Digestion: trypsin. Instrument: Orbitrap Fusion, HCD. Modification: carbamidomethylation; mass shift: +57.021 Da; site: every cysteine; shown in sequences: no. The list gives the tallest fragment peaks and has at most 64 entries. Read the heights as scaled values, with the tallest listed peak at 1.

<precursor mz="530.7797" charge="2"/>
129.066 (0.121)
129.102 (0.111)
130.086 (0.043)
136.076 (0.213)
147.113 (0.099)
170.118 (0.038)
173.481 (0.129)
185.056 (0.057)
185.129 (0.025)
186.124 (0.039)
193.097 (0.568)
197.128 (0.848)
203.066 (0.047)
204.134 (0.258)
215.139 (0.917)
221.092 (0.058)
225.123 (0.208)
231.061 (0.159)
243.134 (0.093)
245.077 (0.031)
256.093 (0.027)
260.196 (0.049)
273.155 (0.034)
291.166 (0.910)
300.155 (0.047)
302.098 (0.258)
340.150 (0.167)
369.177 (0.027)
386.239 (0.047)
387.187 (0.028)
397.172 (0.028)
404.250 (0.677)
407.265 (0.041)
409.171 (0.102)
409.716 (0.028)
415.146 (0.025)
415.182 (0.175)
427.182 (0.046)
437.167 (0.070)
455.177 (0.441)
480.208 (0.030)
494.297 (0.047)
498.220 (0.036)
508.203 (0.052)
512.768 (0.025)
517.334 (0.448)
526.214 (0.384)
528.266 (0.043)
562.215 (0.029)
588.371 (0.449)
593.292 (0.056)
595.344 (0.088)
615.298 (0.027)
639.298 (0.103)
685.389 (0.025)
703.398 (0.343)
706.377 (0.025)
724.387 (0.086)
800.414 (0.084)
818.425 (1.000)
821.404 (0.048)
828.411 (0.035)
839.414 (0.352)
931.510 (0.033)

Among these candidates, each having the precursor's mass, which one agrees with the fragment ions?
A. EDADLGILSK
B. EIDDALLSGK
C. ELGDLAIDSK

(B)
Count of matched b and y ions: 4 for A, 11 for B and 8 for C.

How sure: 99%
Peak identities: 129.102 = y1-H2O, 130.086 = y1-NH3, 147.113 = y1, 185.129 = int AL, 186.124 = y2-H2O, 203.066 = int DD-CO, 204.134 = y2, 215.139 = a2, 225.123 = b2-H2O, 231.061 = int DD, 243.134 = b2, 273.155 = y3-H2O, 291.166 = y3, 300.155 = int DAL, 302.098 = int DDA, 340.150 = b3-H2O, 386.239 = y4-H2O, 404.250 = y4, 409.716 = y8++, 415.182 = int IDDA, 455.177 = b4-H2O, 517.334 = y5, 526.214 = b5-H2O, 588.371 = y6, 639.298 = b6-H2O, 685.389 = y7-H2O, 703.398 = y7, 800.414 = y8-H2O, 818.425 = y8, 839.414 = b8-H2O, 931.510 = y9
Probably mixed in: GYDETSFLK/2 at m/z 530.25, with 221.092 = b2, 260.196 = y2, 407.265 = y3, 494.297 = y4, 595.344 = y5, 724.387 = y6